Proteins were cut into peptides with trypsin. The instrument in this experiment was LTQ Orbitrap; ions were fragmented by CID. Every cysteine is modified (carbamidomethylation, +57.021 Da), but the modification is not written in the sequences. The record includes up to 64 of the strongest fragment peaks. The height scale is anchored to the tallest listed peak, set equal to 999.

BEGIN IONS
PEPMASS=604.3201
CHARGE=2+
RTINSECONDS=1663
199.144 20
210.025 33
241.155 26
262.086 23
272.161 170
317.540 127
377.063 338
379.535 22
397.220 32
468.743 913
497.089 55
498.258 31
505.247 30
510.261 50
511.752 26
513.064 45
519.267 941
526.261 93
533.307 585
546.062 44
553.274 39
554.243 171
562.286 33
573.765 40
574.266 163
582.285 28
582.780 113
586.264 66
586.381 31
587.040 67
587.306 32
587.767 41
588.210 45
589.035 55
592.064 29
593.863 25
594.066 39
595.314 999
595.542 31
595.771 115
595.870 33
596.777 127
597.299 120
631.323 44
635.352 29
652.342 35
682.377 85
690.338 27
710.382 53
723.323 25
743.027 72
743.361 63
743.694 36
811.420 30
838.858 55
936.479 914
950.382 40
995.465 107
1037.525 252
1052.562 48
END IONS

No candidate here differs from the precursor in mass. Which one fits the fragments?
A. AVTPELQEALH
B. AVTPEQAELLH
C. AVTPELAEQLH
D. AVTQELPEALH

It's C: AVTPELAEQLH. Matched b and y ions: 9 for A, 8 for B, 13 for C and 6 for D.

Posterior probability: 99%
Fragment ions:
m/z 397.22: y3
m/z 526.26: y4
m/z 597.30: y5
m/z 710.38: y6
m/z 936.48: y8
m/z 468.74: y8++
m/z 1037.53: y9
m/z 519.27: y9++
m/z 272.16: b3
m/z 498.26: b5
m/z 682.38: b7
m/z 811.42: b8
m/z 1052.56: b10
m/z 510.26: y9-H2O++
m/z 595.31: p-H2O++